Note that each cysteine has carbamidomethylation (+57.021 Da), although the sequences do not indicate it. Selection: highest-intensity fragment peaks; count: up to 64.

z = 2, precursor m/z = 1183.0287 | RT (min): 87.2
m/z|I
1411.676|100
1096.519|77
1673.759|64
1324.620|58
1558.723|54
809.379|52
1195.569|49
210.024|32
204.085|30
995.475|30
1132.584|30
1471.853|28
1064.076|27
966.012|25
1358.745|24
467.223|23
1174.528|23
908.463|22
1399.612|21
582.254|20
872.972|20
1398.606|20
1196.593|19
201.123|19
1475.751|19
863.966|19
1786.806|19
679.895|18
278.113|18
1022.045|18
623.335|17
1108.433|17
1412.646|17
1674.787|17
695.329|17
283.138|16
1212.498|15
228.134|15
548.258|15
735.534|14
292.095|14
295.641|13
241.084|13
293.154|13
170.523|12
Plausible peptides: {"YNEGDLDFSEVTSVNLDEYR": "very strong"}
Modified residues: none
Chemical formula: C102H149N25O40
Monoisotopic mass: 2364.0394 Da
Precursor error: +1.5 ppm
Bond coverage: 12 of 19
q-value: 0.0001
Interpreted peaks: y3 +EYR 467.223, y4 +D 582.254, y5 +L 695.329, y6 +N 809.379, y7 +V 908.463, y8 +S 995.475, y9 +T 1096.519, y11 +EV 1324.620, y12 +S 1411.676, y13 +F 1558.723, y14 +D 1673.759, b2 +YN 278.113, parent-NH3^2+ 1174.528, internal VT 201.123, internal NL 228.134

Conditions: Proteins co-extracted from frozen feces (Qiagen AllPrep, APP buffer precipitation); 1 µg run into one SDS gel band, in-gel reduction, alkylation and trypsin digestion; nanoLC-MS/MS with a 120 min gradient on a Q Exactive HF, data-dependent top-10. Sample conditions: organism: human gut metagenome; material: feces; clinical group: healthy; extract: protein fraction from sequential DNA/RNA/protein extraction, in-gel tryptic digest. Proteolysis: trypsin. Instrument used: Q Exactive HF.